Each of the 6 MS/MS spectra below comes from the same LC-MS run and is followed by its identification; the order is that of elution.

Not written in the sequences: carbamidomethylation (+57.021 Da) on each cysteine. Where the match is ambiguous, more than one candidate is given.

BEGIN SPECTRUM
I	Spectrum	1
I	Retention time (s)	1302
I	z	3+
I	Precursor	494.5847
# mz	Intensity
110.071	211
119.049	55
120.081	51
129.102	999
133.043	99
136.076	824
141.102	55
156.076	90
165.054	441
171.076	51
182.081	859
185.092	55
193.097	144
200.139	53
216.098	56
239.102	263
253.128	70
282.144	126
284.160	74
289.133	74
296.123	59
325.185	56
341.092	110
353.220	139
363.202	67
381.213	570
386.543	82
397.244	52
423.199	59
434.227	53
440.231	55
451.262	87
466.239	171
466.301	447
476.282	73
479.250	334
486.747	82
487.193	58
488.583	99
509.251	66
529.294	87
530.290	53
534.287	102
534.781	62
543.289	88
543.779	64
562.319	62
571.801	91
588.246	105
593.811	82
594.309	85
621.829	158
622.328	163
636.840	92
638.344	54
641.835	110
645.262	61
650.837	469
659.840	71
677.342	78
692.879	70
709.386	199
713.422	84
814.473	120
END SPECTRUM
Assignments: {"182.081": "y_1+ +Y", "239.102": "y_2+ +G", "296.123": "y_3+ +G", "638.344": "y_6+ +KIT", "709.386": "y_7+ +A", "562.319": "y_11++", "487.193": "b_4+", "588.246": "b_5+ +T", "645.262": "b_6+ +G", "486.747": "b_9++ +KAK", "543.289": "b_10++ +I", "593.811": "b_11++ +T", "622.328": "b_12++ +G", "650.837": "b_13++ +G", "677.342": "y_13-NH3++", "341.092": "b_3-H2O+", "534.287": "b_10-H2O++", "534.781": "b_10-NH3++", "641.835": "b_13-H2O++", "171.076": "a_2+", "488.583": "prec-H2O+++", "200.139": "internal-KA", "216.098": "internal-TGG", "289.133": "internal-CK", "133.043": "C(cam) immonium", "136.076": "Y immonium", "594.309": "b_11++ 13C"}
Peptide: (pyro)-QSCKTGKAKITGGY
How sure: 99%
Competing matches: none found
Monoisotopic mass: 1480.7344 Da | Cleavages seen: 11 of 13 | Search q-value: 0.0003

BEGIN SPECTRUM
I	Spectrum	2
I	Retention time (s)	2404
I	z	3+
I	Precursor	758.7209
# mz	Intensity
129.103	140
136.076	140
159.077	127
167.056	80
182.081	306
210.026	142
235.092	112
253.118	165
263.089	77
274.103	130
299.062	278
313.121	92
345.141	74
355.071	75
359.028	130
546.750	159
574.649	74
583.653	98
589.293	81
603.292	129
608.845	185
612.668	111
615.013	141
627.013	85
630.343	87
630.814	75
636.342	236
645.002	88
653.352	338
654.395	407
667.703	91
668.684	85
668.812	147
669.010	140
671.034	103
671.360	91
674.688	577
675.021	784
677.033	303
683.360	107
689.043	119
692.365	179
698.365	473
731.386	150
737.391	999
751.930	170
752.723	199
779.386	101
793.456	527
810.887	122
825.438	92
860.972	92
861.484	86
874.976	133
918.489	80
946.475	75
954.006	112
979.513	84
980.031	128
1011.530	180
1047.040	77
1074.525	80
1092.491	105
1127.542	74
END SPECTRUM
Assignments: {"182.081": "y_1+ +Y", "253.118": "y_2+ +A", "810.887": "y_14++", "654.395": "b_6+", "608.845": "b_10++", "751.930": "b_13++ +GTK", "825.438": "b_14++ +M(ox)", "874.976": "b_15++ +V", "918.489": "b_16++ +S", "954.006": "b_17++ +A", "1011.530": "b_18++ +D", "1047.040": "b_19++ +A", "737.391": "prec-CH4SO+++", "752.723": "prec-H2O+++", "274.103": "internal-DGT", "345.141": "internal-SADA", "136.076": "Y immonium"}
Peptide: ARVIVDKYRDGTKM(ox)VSADAY
How sure: 90%
Competing matches: none found
Monoisotopic mass: 2273.1474 Da | Cleavages seen: 9 of 19 | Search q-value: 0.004

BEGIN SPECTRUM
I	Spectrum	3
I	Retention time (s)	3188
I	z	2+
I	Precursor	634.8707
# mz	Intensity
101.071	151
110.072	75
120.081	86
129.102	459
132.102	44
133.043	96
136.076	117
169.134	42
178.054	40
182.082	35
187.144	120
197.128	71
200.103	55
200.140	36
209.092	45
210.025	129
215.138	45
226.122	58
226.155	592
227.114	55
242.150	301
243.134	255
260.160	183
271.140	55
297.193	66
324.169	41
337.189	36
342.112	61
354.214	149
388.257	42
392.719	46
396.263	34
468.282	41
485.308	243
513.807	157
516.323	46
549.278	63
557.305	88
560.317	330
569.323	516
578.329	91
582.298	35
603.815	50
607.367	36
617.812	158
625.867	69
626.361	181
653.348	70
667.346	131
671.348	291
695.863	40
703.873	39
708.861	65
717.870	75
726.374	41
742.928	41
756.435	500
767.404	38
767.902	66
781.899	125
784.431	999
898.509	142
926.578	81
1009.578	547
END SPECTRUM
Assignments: {"132.102": "y_1+ +L", "260.160": "y_2+ +Q", "388.257": "y_3+ +K", "485.308": "y_4+ +P", "557.305": "b_5+", "671.348": "b_6+ +N", "784.431": "b_7+ +L", "392.719": "b_7++", "1009.578": "b_9+ +PK", "569.323": "b_10++ +Q", "242.150": "y_2-H2O+", "243.134": "y_2-NH3+", "468.282": "y_4-NH3+", "227.114": "b_2-NH3+", "767.404": "b_7-NH3+", "560.317": "b_10-H2O++", "756.435": "a_7+", "625.867": "prec-H2O++", "626.361": "prec-NH3++", "226.155": "internal-PK", "354.214": "internal-PKQ", "101.071": "Q immonium"}
Peptide: SRIAENLPKQL
How sure: 99%
Competing matches: none found
Monoisotopic mass: 1267.7248 Da | Cleavages seen: 6 of 10 | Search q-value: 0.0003

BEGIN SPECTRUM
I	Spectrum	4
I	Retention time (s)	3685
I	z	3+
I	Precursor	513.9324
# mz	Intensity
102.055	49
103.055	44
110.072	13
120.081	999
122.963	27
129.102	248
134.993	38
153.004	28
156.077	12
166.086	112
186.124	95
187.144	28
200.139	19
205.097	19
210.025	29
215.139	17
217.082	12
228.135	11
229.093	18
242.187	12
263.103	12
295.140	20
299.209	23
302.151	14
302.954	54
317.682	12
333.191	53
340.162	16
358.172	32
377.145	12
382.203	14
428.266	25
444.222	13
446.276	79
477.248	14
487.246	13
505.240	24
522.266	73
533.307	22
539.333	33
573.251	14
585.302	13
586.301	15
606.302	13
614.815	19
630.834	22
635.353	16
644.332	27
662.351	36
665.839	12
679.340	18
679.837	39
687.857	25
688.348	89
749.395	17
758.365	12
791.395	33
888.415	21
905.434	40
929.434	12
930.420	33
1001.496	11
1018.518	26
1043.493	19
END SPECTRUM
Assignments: {"166.086": "y_1+ +F", "522.266": "y_4+ +KNN", "635.353": "y_5+ +I", "749.395": "y_6+ +N", "205.097": "b_2+ +FG", "333.191": "b_3+ +K", "446.276": "b_4+ +I", "533.307": "b_5+ +S", "662.351": "b_6+ +E", "791.395": "b_7+ +E", "905.434": "b_8+ +N", "1018.518": "b_9+ +I", "630.834": "b_11++ +KN", "687.857": "b_12++ +N", "263.103": "y_2-NH3+", "377.145": "y_3-NH3+", "505.240": "y_4-NH3+", "688.348": "y_12-NH3++", "428.266": "b_4-H2O+", "644.332": "b_6-H2O+", "888.415": "b_8-NH3+", "444.222": "b_8-H2O++", "1001.496": "b_9-NH3+", "679.340": "b_12-NH3++", "186.124": "internal-GK", "200.139": "internal-NI-CO", "217.082": "internal-SE", "228.135": "internal-NI", "229.093": "internal-NN", "242.187": "internal-KI", "299.209": "internal-GKI", "102.055": "E immonium", "120.081": "F immonium"}
Peptide: FGKISEENIKNNF
How sure: 99%
Competing matches: none found
Monoisotopic mass: 1538.7729 Da | Cleavages seen: 10 of 12 | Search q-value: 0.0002

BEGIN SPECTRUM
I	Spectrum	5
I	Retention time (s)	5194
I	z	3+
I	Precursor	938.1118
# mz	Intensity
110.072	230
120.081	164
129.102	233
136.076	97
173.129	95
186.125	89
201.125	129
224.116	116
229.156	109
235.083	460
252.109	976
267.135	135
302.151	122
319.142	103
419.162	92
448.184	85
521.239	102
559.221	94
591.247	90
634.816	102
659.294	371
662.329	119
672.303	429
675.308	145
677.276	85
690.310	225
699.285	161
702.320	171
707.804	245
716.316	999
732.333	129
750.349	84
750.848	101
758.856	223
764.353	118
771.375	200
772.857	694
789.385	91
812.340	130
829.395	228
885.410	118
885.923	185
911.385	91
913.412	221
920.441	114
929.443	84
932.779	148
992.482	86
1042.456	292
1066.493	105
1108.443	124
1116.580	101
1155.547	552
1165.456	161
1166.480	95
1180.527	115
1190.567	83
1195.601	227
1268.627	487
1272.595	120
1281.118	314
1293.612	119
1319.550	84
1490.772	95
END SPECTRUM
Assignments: {"319.142": "y_2+ +HY", "448.184": "y_3+ +E", "699.285": "y_5+ +NH", "913.412": "y_7+ +TL", "1042.456": "y_8+ +E", "1155.547": "y_9+ +I", "1268.627": "y_10+ +I", "634.816": "y_10++", "1281.118": "y_22++", "252.109": "b_2+ +NH", "659.294": "b_12++", "716.316": "b_13++ +N", "772.857": "b_14++ +I", "829.395": "b_15++ +I", "1272.595": "y_22-NH3++", "235.083": "b_2-NH3+", "707.804": "b_13-NH3++", "992.482": "b_18-NH3++", "224.116": "a_2+", "173.129": "internal-VT-CO", "201.125": "internal-VT", "110.072": "H immonium", "136.076": "Y immonium"}
Peptide: NHPVTHVDQSSDNIIIETLNHEHY
How sure: 90%
Competing matches: none found
Monoisotopic mass: 2811.3212 Da | Cleavages seen: 10 of 23 | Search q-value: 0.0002

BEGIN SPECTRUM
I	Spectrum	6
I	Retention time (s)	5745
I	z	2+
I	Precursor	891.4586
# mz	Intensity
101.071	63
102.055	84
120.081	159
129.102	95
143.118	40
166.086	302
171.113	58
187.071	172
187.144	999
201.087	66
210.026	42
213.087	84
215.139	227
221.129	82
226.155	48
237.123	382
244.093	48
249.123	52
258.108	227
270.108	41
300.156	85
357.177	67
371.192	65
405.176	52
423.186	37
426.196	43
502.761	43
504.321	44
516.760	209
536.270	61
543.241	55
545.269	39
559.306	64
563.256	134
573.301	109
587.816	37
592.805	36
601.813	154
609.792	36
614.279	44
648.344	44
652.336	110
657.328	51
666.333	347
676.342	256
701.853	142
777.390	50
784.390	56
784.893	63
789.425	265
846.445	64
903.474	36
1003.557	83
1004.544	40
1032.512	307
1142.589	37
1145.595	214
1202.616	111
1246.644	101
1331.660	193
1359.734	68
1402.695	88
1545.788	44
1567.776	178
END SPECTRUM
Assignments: {"166.086": "y_1+ +F", "237.123": "y_2+ +A", "423.186": "y_4+ +GE", "536.270": "y_5+ +I", "1142.589": "y_11+", "1567.776": "y_16+", "784.390": "y_16++", "215.139": "b_2+ +TI", "777.390": "b_8+", "1003.557": "b_10+ +II", "559.306": "b_12++ +GG", "1246.644": "b_13+ +E", "1359.734": "b_14+ +I", "1545.788": "b_16+ +GE", "405.176": "y_4-H2O+", "187.144": "a_2+", "244.093": "internal-GGE", "258.108": "internal-GEA", "270.108": "internal-PDG", "300.156": "internal-GEI", "357.177": "internal-IGGE", "371.192": "internal-IGEA", "426.196": "internal-PDGGV", "563.256": "internal-PDGGVH", "102.055": "E immonium", "120.081": "F immonium", "784.893": "y_16++ 13C"}
Peptide: TIPDGGVHIIGGEIGEAF
How sure: 99%
Competing matches: none found
Monoisotopic mass: 1780.8996 Da | Cleavages seen: 9 of 17 | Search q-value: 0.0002

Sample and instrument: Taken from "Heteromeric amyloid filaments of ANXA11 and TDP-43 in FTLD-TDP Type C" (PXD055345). Sample species: Homo sapiens. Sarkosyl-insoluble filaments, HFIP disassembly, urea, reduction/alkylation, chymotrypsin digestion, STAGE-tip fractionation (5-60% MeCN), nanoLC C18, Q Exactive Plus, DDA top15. Digest: chymotrypsin. How were the spectra acquired? On Q Exactive Plus, using HCD.